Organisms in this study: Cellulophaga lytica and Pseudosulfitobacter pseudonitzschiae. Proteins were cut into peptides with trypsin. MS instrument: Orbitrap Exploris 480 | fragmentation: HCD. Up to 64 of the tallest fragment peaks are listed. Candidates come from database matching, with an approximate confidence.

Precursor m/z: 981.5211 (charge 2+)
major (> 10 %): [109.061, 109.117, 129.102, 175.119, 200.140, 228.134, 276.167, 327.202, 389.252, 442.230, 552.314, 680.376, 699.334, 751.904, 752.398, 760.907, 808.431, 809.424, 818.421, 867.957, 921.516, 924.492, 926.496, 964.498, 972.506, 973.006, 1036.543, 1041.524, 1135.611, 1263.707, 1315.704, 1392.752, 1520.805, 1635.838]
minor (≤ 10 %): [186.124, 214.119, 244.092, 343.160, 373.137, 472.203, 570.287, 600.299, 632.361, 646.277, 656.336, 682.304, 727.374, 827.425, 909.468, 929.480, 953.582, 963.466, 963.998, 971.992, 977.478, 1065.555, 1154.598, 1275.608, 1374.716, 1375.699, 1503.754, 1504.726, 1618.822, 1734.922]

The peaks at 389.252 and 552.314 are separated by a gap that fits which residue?
It works out to 163.062, which fits tyrosine (Y) (residue mass 163.063).

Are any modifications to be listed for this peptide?
No modifications to list.

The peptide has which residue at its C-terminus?
R (arginine).

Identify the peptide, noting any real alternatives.
NLVDQEKVDLQQYITR
Match confidence: high

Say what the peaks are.
973.006 -> prec-17^2, 1036.543 -> y8, 1135.611 -> y9, 228.134 -> b2, 1263.707 -> y10, 867.957 -> y14^2, 818.421 -> y13^2, 200.140 -> a2, 921.516 -> y7, 327.202 -> b3, 1635.838 -> y13, 1392.752 -> y11, 808.431 -> y6, 972.506 -> prec-18^2, 926.496 -> b8, 752.398 -> y12-17^2, 699.334 -> b6, 760.907 -> y12^2, 680.376 -> y5, 1041.524 -> b9, 924.492 -> y15^2, 175.119 -> y1, 1520.805 -> y12, 552.314 -> y4, 276.167 -> y2, 751.904 -> y12-18^2, 389.252 -> y3, 442.230 -> b4, 373.137 -> int. DQE, 570.287 -> b5, 1618.822 -> y13-17, 632.361 -> y10^2, 827.425 -> b7, 682.304 -> b6-17, 472.203 -> int. VDQE, 343.160 -> int. VDQ, 1154.598 -> b10, 244.092 -> int. DQ, 909.468 -> b8-17

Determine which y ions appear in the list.
y1, y2, y3, y4, y5, y6, y7, y8, y9, y10, y11, y12, y13, y14 and y15.

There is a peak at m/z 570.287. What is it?
The peak at m/z 570.287 is b5: the first 5 residues (NLVDQ), charge 1+.

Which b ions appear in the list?
b2, b3, b4, b5, b6, b7, b8, b9 and b10.